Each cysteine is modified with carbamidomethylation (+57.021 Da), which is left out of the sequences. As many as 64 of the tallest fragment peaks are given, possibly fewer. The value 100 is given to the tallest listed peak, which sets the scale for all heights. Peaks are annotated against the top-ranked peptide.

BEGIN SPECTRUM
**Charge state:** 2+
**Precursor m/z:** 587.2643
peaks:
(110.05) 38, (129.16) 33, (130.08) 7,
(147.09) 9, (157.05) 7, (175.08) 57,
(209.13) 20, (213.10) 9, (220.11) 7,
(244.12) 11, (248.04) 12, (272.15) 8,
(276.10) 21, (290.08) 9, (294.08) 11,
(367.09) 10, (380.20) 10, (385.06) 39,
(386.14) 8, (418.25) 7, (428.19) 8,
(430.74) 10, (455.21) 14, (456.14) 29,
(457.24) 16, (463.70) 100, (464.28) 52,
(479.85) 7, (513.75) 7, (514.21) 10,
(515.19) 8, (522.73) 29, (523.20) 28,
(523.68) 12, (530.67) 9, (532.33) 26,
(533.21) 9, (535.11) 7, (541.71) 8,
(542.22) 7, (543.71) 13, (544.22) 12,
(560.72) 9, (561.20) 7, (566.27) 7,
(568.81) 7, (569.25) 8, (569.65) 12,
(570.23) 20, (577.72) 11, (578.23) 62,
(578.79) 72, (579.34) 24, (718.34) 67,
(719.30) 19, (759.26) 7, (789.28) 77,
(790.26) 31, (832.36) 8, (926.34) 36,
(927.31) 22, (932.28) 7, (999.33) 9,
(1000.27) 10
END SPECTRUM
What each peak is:
y1	175.08
y2	290.08
y3	418.25
y4	532.33
y5	718.34
y6	789.28
y7	926.34
y7++	463.70
y8++	543.71
b2	248.04
b3	385.06
b4	456.14
b8	999.33
y1-H2O	157.05
y2-H2O	272.15
y4-H2O	514.21
b3-H2O	367.09
a2	220.11
a4	428.19
precursor-H2O++	578.23
immonium H	110.05
b3 13C	386.14
y4 13C	533.21
y5 13C	719.30
y6 13C	790.26
y7 13C	927.31
Suggested sequence: SCHAWNKDR
Assignment confidence: 0.99
PTMs: only the fixed ones; Precursor error: -0.4 ppm; Explained intensity: 56%; Backbone bonds with an ion: 8 of 8; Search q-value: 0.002; Source protein: Actin-related protein 2/3 complex subunit 1B (ARPC1B, O15143); Organism: Homo sapiens; Observed mass: 1172.514 Da

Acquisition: Sample origin: Homo sapiens. The sample: material: cervical cytology cells (ThinPrep liquid-based sample); method: Orbitrap Fusion Lumos, DDA. Digested with trypsin. Low-resolution MS/MS; allow 0.5 m/z on fragment masses.